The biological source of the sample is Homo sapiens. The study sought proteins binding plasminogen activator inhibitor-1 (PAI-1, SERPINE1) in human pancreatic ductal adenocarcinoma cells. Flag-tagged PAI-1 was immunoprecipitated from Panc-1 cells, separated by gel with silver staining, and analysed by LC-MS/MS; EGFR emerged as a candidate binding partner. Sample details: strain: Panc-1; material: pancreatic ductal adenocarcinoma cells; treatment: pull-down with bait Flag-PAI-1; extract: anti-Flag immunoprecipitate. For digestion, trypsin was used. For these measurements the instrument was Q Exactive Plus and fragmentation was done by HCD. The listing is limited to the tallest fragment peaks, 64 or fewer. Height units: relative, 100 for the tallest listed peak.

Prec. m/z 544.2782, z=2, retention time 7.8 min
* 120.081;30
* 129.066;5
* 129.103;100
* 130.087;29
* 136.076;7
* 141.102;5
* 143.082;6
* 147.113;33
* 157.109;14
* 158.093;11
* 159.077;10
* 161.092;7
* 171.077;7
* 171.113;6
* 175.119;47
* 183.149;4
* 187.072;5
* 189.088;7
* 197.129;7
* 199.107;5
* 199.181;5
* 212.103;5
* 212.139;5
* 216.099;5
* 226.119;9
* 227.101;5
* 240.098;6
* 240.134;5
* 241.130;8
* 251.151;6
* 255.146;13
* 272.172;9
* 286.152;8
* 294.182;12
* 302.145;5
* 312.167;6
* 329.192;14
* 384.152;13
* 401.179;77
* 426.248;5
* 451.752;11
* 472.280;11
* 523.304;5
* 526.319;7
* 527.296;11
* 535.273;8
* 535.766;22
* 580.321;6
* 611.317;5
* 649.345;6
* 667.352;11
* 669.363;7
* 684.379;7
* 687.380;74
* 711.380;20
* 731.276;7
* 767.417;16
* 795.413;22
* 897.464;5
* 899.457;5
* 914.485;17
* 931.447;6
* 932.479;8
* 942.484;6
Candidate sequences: {"REDPISAGSR": "99%"}
Formula: C43H74N16O17
Monoisotopic mass: 1086.5418 Da
Mass error: +0.1 ppm
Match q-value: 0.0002
Neutral mass: 1086.542 Da
Marked peaks:
* 120.081;30 [unassigned]
* 129.066;5 [unassigned]
* 129.103;100 [unassigned]
* 130.087;29 [unassigned]
* 136.076;7 [unassigned]
* 141.102;5 [unassigned]
* 143.082;6 [unassigned]
* 147.113;33 [unassigned]
* 157.109;14 [y1-H2O]
* 158.093;11 [y1-NH3]
* 159.077;10 [unassigned]
* 161.092;7 [unassigned]
* 171.077;7 [unassigned]
* 171.113;6 [unassigned]
* 175.119;47 [y1]
* 183.149;4 [unassigned]
* 187.072;5 [unassigned]
* 189.088;7 [unassigned]
* 197.129;7 [unassigned]
* 199.107;5 [unassigned]
* 199.181;5 [unassigned]
* 212.103;5 [unassigned]
* 212.139;5 [unassigned]
* 216.099;5 [internal SAG]
* 226.119;9 [unassigned]
* 227.101;5 [unassigned]
* 240.098;6 [unassigned]
* 240.134;5 [unassigned]
* 241.130;8 [unassigned]
* 251.151;6 [unassigned]
* 255.146;13 [unassigned]
* 272.172;9 [unassigned]
* 286.152;8 [b2]
* 294.182;12 [unassigned]
* 302.145;5 [y3-NH3]
* 312.167;6 [unassigned]
* 329.192;14 [unassigned]
* 384.152;13 [b3-NH3]
* 401.179;77 [b3]
* 426.248;5 [unassigned]
* 451.752;11 [unassigned]
* 472.280;11 [unassigned]
* 523.304;5 [unassigned]
* 526.319;7 [unassigned]
* 527.296;11 [unassigned]
* 535.273;8 [precursor-H2O++]
* 535.766;22 [precursor-NH3++]
* 580.321;6 [unassigned]
* 611.317;5 [b5]
* 649.345;6 [unassigned]
* 667.352;11 [unassigned]
* 669.363;7 [y7-H2O]
* 684.379;7 [unassigned]
* 687.380;74 [y7]
* 711.380;20 [unassigned]
* 731.276;7 [unassigned]
* 767.417;16 [unassigned]
* 795.413;22 [unassigned]
* 897.464;5 [unassigned]
* 899.457;5 [unassigned]
* 914.485;17 [unassigned]
* 931.447;6 [y9]
* 932.479;8 [unassigned]
* 942.484;6 [unassigned]
Looks chimeric with: RPPTAGSQFK (2+, m/z 544.80): y1 147.113, y2 294.182, b5 523.304, b6 580.321, b7 667.352, b8 795.413, y9 932.479, b9 942.484